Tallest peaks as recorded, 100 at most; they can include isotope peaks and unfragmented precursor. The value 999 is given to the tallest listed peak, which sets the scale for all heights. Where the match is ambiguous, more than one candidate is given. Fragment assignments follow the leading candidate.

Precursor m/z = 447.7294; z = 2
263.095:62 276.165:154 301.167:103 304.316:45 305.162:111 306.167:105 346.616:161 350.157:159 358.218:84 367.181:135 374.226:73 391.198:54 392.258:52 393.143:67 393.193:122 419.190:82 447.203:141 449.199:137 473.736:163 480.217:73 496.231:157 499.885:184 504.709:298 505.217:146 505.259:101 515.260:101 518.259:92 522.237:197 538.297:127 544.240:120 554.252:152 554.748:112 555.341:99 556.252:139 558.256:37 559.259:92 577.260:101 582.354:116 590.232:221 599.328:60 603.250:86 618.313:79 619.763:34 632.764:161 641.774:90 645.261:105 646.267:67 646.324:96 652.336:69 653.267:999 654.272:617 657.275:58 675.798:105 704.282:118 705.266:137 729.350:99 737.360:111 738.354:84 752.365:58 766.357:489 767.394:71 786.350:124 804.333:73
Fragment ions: y2 +TR 276.165; y3 +D 391.198; y4 +M 522.237; y5 +M 653.267; y6 +I 766.357; y5 iso1 654.272
Peptide: KIMMDTR
Match probability: 99%
Chemical formula: C36H67N11O11S2; Mass error: -2.3 ppm; Precursor neutral mass: 893.444 Da

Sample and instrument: Source species: Flavobacterium johnsoniae. Sample details: medium: CYE medium. Enzyme used for proteolysis: trypsin. Run on timsTOF Pro.